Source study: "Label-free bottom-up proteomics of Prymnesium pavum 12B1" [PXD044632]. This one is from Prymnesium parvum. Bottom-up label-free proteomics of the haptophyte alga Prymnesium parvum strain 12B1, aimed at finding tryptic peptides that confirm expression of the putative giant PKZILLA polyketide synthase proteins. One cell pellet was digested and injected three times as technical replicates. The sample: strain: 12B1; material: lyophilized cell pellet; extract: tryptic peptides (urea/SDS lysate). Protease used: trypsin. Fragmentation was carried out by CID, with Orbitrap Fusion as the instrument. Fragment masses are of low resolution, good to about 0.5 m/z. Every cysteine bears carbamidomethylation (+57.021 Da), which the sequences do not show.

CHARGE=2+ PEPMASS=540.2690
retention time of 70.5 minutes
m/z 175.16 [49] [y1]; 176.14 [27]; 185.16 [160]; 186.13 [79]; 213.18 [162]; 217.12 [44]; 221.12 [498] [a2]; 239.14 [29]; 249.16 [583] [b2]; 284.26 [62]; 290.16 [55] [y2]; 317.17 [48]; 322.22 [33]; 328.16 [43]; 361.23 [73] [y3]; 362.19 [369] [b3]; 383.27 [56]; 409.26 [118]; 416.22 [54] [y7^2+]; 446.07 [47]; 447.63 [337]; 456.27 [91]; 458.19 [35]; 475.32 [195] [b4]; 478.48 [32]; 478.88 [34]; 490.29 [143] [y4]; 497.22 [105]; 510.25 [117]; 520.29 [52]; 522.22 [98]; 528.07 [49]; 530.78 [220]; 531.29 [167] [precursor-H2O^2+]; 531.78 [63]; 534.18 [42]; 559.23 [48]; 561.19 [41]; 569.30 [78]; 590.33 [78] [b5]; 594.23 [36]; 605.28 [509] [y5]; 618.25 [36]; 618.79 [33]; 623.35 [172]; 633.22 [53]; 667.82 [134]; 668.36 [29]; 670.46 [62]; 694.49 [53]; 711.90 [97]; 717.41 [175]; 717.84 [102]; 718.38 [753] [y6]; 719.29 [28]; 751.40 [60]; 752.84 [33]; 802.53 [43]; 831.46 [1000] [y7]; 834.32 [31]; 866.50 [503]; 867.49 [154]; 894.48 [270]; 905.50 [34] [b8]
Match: TFILDEADR 99%
Modified residues: none
Molecular formula: C47H74N12O17
Calculated monoisotopic mass: 1078.5295 Da
Error: -5.6 ppm
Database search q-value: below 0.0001
Protein: RNA helicase (AB1Y20_016696, A0AB34IAX0)